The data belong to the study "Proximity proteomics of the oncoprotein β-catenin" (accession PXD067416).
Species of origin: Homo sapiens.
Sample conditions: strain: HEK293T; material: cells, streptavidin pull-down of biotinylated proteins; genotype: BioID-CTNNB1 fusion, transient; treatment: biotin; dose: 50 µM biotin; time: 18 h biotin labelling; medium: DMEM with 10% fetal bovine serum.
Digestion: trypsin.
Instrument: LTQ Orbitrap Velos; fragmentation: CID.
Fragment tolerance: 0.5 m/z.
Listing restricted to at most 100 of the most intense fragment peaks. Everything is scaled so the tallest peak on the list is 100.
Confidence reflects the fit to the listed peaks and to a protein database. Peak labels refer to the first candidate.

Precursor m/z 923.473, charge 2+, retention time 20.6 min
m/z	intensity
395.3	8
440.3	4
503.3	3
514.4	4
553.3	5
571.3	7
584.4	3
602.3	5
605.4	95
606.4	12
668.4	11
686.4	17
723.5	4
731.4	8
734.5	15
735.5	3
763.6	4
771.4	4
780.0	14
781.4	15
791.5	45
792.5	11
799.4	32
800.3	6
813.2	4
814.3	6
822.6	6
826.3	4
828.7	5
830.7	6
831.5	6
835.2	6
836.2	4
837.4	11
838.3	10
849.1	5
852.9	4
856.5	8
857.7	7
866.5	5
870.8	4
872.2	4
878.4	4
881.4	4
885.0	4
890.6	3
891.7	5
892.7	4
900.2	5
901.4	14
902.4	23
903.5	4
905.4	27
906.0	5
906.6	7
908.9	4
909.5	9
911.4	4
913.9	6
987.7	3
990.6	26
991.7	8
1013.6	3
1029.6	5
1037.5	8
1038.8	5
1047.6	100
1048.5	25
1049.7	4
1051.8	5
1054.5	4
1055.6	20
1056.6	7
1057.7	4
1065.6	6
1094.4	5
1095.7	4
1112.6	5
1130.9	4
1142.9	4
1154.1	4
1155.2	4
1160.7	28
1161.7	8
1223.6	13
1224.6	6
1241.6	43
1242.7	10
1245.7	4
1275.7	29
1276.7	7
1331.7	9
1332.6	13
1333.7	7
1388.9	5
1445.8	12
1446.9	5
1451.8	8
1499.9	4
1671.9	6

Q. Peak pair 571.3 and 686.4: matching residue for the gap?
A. Peak-to-peak difference 115.1; matches aspartate (D), residue mass 115.0.

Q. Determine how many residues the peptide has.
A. It has 18 residues.

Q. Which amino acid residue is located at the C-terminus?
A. Arginine, R.

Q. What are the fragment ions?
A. 395.3 y3 +GYR, 605.4 y5 +PL, 734.5 y6 +E, 791.5 y7 +G, 990.6 y9 +AQ, 1047.6 y10 +G, 1160.7 y11 +I, 1275.7 y12 +D, 1388.9 y13 +L, 1445.8 y14 +G, 780.0 y15(2+) +L, 837.4 y16(2+) +D, 571.3 b6, 686.4 b7 +D, 799.4 b8 +I, 856.5 b9 +G, 1055.6 b11 +AQ, 1112.6 b12 +G, 1241.6 b13 +E, 1451.8 b15 +PL, 1671.9 b17 +GY, 902.4 y8-NH3, 1029.6 y10-H2O, 440.3 b5-H2O, 553.3 b6-H2O, 668.4 b7-H2O, 781.4 b8-H2O, 909.5 b10-H2O, 1037.5 b11-H2O, 1223.6 b13-H2O, 771.4 a8, 606.4 y5 M+1, 735.5 y6 M+1, 792.5 y7 M+1, 800.3 b8 M+1, 903.5 y8-NH3 M+1, 991.7 y9 M+1, 1048.5 y10 M+1, 1056.6 b11 M+1, 1161.7 y11 M+1, 1242.7 b13 M+1, 1276.7 y12 M+1, 1446.9 y14 M+1

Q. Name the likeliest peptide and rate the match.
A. TADLGLDIGAQGEPLGYR (very high, 99%)

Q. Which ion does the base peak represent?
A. The identity of the m/z 1047.6 peak is y10: the last 10 residues (GAQGEPLGYR), charge 1+.

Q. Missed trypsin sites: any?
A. No missed sites.

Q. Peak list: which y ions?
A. y3, y5, y6, y7, y9, y10, y11, y12, y13, y14, y15 and y16.